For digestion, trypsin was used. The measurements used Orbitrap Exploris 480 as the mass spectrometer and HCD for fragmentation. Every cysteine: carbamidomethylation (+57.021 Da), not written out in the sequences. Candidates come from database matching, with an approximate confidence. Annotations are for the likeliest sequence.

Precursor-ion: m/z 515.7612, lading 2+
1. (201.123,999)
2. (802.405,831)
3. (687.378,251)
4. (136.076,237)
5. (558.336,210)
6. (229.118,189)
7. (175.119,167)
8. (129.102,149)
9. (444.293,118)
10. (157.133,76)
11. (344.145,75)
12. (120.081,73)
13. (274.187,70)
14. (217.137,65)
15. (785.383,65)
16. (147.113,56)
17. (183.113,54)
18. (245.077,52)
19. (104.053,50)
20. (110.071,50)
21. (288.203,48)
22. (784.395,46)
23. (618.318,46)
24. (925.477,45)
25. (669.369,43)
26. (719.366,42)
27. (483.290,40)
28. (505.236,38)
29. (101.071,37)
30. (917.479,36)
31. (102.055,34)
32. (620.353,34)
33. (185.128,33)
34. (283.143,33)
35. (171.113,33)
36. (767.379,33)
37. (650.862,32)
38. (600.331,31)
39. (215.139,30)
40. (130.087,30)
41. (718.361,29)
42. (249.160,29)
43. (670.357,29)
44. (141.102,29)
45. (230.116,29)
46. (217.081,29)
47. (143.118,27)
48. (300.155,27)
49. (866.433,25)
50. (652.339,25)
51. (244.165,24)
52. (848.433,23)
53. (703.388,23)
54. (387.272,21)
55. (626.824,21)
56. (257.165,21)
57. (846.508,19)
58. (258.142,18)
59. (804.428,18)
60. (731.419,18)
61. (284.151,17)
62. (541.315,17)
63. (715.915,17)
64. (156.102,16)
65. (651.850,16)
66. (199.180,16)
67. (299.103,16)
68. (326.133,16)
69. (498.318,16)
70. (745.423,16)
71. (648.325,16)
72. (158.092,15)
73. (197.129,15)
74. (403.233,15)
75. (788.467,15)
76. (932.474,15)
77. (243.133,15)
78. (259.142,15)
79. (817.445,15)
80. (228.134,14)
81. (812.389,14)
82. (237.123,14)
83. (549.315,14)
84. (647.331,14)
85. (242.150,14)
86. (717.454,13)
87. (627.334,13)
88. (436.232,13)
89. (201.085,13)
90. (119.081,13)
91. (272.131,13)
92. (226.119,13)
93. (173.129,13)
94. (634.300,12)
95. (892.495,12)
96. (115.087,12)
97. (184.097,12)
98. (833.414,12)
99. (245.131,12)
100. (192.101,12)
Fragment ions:
102.055,imm. E
143.118,int GI-CO
158.092,y1-NH3
171.113,int GI
175.119,y1
201.123,a2
217.081,int DE-CO
229.118,b2
245.077,int DE
274.187,y2
326.133,b3-H2O
344.145,b3
387.272,y3
444.293,y4
558.336,y5
669.369,y6-H2O
670.357,y6-NH3
687.378,y6
784.395,y7-H2O
785.383,y7-NH3
802.405,y7
Top candidate: DLDENGIVR, probability 0.99
Mods: none
Calculated monoisotopic mass: 1029.5091 Da
Mass error: -1.2 ppm
Backbone bonds with an ion: 7 of 8
Observed mass: 1029.508 Da
Order not shown by the fragments: D1-L2